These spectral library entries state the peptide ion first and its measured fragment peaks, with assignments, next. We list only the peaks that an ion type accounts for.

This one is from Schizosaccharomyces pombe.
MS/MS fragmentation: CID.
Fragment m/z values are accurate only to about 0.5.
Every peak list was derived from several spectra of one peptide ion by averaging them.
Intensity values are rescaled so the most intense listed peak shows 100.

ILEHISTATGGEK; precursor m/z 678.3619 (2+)
- 465.30 = 5 [a4]
- 491.30 = 13 [y5]
- 493.30 = 16 [b4]
- 501.00 = 38 [y10^2]
- 562.40 = 18 [y6]
- 565.40 = 11 [y11^2]
- 578.40 = 10 [a5]
- 606.30 = 32 [b5]
- 607.40 = 14 [b5 iso1]
- 621.80 = 10 [y12^2]
- 663.30 = 11 [y7]
- 664.30 = 6 [y7 iso1]
- 669.20 = 32 [prec-18^2]
- 750.30 = 100 [y8]
- 751.40 = 21 [y8 iso1]
- 863.50 = 43 [y9]
- 864.50 = 17 [y9 iso1]
- 1000.50 = 18 [y10]
- 1001.40 = 12 [y10 iso1]
- 1129.50 = 10 [y11]
- 1130.50 = 8 [y11 iso1]
Confidence in the match: 0.99

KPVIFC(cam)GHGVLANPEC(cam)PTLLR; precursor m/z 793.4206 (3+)
- 493.40 = 18 [y8^2]
- 539.40 = 10 [b10-18^2 or y15-18^3]
- 548.40 = 19 [b10^2]
- 599.30 = 21 [y5]
- 600.40 = 7 [y5 iso1]
- 605.00 = 29 [b11^2]
- 631.50 = 12 [b12-18^2]
- 640.50 = 38 [b12^2]
- 697.60 = 71 [b13^2 or b19^3]
- 737.00 = 8 [b14-18^2]
- 759.30 = 27 [y6]
- 870.40 = 7 [y7-18]
- 890.70 = 11 [b16^2]
- 971.40 = 10 [y17^2]
- 985.50 = 100 [y8]
- 986.50 = 39 [y8 iso1]
- 1027.30 = 12 [y18^2]
- 1099.50 = 32 [y9]
- 1100.50 = 19 [y9 iso1]
- 1102.40 = 13 [b20^2]
- 1170.50 = 18 [y10]
- 1171.40 = 13 [y10 iso1]
- 1279.80 = 7 [b12]
Confidence in the match: 0.99

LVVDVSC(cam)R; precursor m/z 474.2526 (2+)
- 185.20 = 10 [a2]
- 213.20 = 19 [b2]
- 312.20 = 4 [b3]
- 335.10 = 3 [y2]
- 368.30 = 8 [y6^2]
- 422.20 = 23 [y3]
- 423.30 = 2 [y3 iso1]
- 427.30 = 6 [b4]
- 465.00 = 36 [prec-18^2]
- 521.30 = 10 [y4]
- 526.20 = 9 [b5]
- 527.20 = 2 [b5 iso1]
- 613.40 = 2 [b6]
- 636.30 = 28 [y5]
- 637.30 = 4 [y5 iso1]
- 735.30 = 100 [y6]
- 736.40 = 15 [y6 iso1]
Confidence in the match: 0.99